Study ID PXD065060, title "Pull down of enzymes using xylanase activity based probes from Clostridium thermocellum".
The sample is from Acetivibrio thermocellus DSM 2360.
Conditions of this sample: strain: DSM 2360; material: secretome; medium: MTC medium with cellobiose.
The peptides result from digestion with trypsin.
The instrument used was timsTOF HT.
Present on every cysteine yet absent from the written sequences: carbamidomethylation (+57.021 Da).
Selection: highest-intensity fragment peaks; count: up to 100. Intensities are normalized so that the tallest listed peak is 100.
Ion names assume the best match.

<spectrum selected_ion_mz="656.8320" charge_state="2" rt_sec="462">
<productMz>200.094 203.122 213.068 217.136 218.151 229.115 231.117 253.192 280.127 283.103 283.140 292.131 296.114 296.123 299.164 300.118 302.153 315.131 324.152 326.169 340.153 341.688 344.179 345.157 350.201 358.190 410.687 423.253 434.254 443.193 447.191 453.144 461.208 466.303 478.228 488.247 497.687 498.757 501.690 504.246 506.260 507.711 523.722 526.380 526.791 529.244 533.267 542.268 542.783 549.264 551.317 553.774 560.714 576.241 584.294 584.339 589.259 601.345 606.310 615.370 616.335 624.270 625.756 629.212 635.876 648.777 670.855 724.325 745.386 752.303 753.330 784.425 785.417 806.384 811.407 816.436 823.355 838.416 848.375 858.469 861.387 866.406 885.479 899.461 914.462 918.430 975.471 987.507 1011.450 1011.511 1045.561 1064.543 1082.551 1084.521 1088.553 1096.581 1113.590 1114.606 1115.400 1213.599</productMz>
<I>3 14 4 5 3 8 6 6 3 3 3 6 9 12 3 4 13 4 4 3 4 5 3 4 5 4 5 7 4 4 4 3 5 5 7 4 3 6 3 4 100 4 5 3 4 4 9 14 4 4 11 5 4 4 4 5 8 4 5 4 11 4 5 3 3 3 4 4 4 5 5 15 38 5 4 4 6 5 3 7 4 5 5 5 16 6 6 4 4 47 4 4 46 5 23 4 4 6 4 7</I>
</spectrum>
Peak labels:
a2: 203.122
b2: 231.117
internal-QY: 292.131
b3: 302.153
y8^2: 506.260
y9-NH3^2: 533.267
y4: 551.317
internal-PESFQ: 589.259
y6: 785.417
y7: 914.462
y8: 1011.511
y9-H2O: 1064.543
y9: 1082.551
y10: 1213.599
Leading candidate: VMAPESFQYLK (confidence 0.99)
Theoretical neutral mass: 1311.6533 Da
Precursor mass error: -2.9 ppm
Matched intensity: 43%
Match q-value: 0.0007
Protein: Carbohydrate binding family 6 (Cthe_3012, A3DJS9)
Order not shown by the fragments: S6-F7, Q8-K11